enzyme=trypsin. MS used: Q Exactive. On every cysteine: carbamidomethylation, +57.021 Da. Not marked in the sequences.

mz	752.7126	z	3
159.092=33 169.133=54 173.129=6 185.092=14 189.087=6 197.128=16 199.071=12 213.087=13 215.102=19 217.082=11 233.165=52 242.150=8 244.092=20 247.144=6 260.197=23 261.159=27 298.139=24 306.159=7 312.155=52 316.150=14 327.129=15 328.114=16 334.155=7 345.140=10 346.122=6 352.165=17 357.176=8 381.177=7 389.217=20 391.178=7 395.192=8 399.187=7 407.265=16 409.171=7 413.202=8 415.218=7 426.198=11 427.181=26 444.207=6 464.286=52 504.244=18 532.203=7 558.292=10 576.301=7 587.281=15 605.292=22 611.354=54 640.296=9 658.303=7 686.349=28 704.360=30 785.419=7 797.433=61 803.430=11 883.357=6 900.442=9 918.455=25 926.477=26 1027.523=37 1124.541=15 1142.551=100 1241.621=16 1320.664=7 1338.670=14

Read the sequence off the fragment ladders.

Precursor record: m/z 752.7126 | charge 3+ | neutral mass 2255.116 Da.

y series, C-terminal residue first, counted from water plus a proton (19.018):
y2 260.197: +241.179 = tentatively K + L/I, order unknown
y3 407.265: +147.068 = F
y4 464.286: +57.021 = G
y5 611.354: +147.068 = F
y6 797.433: +186.079 = W
y7 926.477: +129.044 = E
y8 1027.523: +101.046 = T
y9 1142.551: +115.028 = D
y10 1241.621: +99.070 = V
y11 1338.670: +97.049 = P
What remains between the final y ion and the whole peptide (MH+)? 917.45 = a gap, not read here

b ions, from the N-terminus, starting at a proton (1.007):
b2 261.159: +260.152 = tentatively F + L/I, order unknown
b3 389.217: +128.058 = Q
b4 504.244: +115.027 = D
b5 605.292: +101.048 = T
b6 704.360: +99.068 = V
b7 803.430: +99.070 = V
b8 918.455: +115.025 = D

Sequence with mass gaps: (260.152 Da)QDTVVDPVDTEWFGF(241.179 Da).

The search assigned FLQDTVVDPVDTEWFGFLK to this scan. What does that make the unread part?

260.152: FL, 260.152 by calculation
241.179: LK, 241.179 by calculation
Its calculated mass is 2255.115 Da, and the precursor gives 2255.116.

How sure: 99%
Annotation:
| m/z | ion |
|---|---|
| 1142.551 | y9 |
| 797.433 | y6 |
| 169.133 | int(PV-28) |
| 611.354 | y5 |
| 233.165 | a2 |
| 312.155 | int(VDP) |
| 464.286 | y4 |
| 1027.523 | y8 |
| 159.092 | imm. W |
| 704.360 | b6 |
| 686.349 | b6-18 |
| 261.159 | b2 |
| 427.181 | int(DPVD) |
| 926.477 | y7 |
| 918.455 | b8 |
| 298.139 | int(DTV-18) |
| 260.197 | y2 |
| 605.292 | b5 |
| 389.217 | b3 |
| 244.092 | int(QD) |
| 215.102 | int(VD) |
| 504.244 | b4 |
| 352.165 | int(FGF) |
| 197.128 | int(PV) |
| 328.114 | int(DTE-18) |
| 407.265 | y3 |
| 1241.621 | y10 |
| 587.281 | b5-18 |
| 327.129 | int(QDT-18) |
| 1124.541 | y9-18 |
| 185.092 | int(DP-28) |
| 316.150 | int(DTV) |
| 1338.670 | y11 |
| 213.087 | int(DP) |
| 199.071 | int(DT-18) |
| 803.430 | b7 |
| 217.082 | int(DT) |
| 345.140 | int(QDT) |
| 900.442 | b8-18 |
| 413.202 | int(PVDT) |
| 242.150 | int(LQ) |
| 357.176 | int(LQD) |
| 532.203 | int(DTEW) |
| 334.155 | int(WF) |
| 391.178 | int(WFG) |
| 785.419 | b7-18 |
| 415.218 | int(DTVV) |
| 1320.664 | y11-18 |
| 306.159 | int(WF-28) |
| 444.207 | int(QDTV) |
| 346.122 | int(DTE) |
| 189.087 | int(DT-28) |